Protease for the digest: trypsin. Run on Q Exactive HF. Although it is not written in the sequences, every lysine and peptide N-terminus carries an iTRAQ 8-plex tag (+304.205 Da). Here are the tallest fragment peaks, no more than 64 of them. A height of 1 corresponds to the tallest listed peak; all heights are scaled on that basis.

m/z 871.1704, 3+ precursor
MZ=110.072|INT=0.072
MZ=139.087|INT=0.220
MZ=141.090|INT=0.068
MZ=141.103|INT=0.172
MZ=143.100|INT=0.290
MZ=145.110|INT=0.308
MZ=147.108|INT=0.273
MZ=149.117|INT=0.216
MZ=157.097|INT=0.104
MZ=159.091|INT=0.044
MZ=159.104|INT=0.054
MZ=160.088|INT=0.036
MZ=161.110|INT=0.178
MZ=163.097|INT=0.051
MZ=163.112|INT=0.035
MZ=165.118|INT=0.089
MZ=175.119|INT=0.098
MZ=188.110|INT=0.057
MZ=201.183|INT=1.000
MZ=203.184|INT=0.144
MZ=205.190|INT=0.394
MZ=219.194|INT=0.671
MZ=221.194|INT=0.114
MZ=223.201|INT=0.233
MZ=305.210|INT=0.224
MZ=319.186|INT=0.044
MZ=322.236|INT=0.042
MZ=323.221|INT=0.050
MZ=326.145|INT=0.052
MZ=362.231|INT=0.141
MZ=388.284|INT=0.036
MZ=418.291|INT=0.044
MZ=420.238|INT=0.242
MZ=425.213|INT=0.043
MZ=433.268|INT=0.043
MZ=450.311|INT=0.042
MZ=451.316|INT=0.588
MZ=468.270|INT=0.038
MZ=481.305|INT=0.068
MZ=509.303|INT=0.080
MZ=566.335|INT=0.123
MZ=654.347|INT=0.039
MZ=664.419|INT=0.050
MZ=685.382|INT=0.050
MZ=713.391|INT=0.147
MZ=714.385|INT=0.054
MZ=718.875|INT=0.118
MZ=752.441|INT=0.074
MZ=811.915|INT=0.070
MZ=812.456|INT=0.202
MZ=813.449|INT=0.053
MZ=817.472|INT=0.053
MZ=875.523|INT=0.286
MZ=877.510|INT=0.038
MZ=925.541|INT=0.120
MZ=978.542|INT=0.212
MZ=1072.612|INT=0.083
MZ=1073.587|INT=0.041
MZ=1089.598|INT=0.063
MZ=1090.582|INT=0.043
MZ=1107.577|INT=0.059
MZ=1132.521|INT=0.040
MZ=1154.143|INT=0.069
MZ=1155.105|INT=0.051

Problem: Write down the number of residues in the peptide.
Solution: Residue count: 15.

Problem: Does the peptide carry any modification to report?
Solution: No, nothing to report.

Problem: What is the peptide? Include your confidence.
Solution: GFGFVLFKEPESVDK
How sure: very strong, 99%

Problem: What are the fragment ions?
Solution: y1 451.32 | y2 566.34 | y4 752.44 | y6 978.54 | y7 1107.58 | b1 362.23 | b2 509.30 | b4 713.39 | b5 812.46 | b6 925.54 | b7 1072.61 | b9 2+ 817.47 | a2 481.31 | tag ion 305.21